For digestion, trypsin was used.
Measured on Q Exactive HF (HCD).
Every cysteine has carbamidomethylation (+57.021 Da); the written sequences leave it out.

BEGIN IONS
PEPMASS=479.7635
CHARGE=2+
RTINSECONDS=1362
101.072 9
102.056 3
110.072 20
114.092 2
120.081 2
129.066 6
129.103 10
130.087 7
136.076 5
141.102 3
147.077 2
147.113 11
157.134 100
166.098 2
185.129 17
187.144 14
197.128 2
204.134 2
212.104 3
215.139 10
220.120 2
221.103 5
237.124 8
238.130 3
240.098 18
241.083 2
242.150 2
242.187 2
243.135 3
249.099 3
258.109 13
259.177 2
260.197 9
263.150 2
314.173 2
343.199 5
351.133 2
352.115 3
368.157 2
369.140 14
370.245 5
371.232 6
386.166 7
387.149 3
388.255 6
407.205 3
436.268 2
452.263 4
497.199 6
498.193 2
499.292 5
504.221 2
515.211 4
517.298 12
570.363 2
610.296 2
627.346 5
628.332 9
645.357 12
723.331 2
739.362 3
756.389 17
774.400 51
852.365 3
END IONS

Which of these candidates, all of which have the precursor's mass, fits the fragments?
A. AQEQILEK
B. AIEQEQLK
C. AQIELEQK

B, which is AIEQEQLK.

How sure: firm
What each peak is:
mz,ion
101.072,Q immonium
102.056,E immonium
129.103,y1-H2O
130.087,y1-NH3
147.113,y1
157.134,a2
185.129,b2
215.139,internal IE-CO
240.098,internal EQ-H2O
242.150,internal QL
242.187,y2-H2O
243.135,internal IE
258.109,internal EQ
260.197,y2
314.173,b3
368.157,internal QEQ-H2O
369.140,internal EQE-H2O
370.245,y3-H2O
371.232,y3-NH3
386.166,internal QEQ
387.149,internal EQE
388.255,y3
499.292,y4-H2O
515.211,internal EQEQ
517.298,y4
627.346,y5-H2O
628.332,y5-NH3
645.357,y5
756.389,y6-H2O
774.400,y6